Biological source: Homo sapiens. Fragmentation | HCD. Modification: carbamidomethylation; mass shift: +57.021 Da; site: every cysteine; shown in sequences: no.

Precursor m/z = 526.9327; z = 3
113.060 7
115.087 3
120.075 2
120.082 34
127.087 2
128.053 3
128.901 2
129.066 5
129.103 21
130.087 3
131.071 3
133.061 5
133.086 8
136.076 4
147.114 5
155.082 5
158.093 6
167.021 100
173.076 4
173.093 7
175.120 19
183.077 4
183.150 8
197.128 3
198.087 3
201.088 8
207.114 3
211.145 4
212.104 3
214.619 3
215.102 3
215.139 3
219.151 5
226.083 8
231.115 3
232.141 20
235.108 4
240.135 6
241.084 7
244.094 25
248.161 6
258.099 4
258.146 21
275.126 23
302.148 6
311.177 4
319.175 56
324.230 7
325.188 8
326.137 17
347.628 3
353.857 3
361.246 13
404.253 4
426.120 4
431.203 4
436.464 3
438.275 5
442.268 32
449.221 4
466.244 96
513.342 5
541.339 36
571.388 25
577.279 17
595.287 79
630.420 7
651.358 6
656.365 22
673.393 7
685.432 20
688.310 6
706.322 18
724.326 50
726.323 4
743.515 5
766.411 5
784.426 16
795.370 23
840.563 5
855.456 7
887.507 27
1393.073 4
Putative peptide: KEALVDQAEEFSGR, 99%
Calculated monoisotopic mass: 1577.7686 Da; Error: +4.9 ppm; Explained intensity: 58%; Protein's organism: Homo sapiens; Measured neutral mass: 1577.776 Da; Residues the ladder does not order: K1-E2, A3-L4
Fragment matches: 466.244: y4; 595.287: y5; 319.175: y3; 724.326: y6; 541.339: b5; 120.082: F immonium; 442.268: b4; 244.094: int DQ; 795.370: y7; 656.365: b6; 258.146: b2; 232.141: y2; 175.120: y1; 706.322: y6-18; 577.279: y5-18; 784.426: b7; 201.088: int EA; 173.093: int EA-28; 855.456: b8; 158.093: y1-17; 240.135: b2-18; 302.148: y3-17; 766.411: b7-18; 513.342: a5; 183.077: int EA-18; 449.221: y4-17; 235.108: int FS; 207.114: int FS-28; 215.102: int VD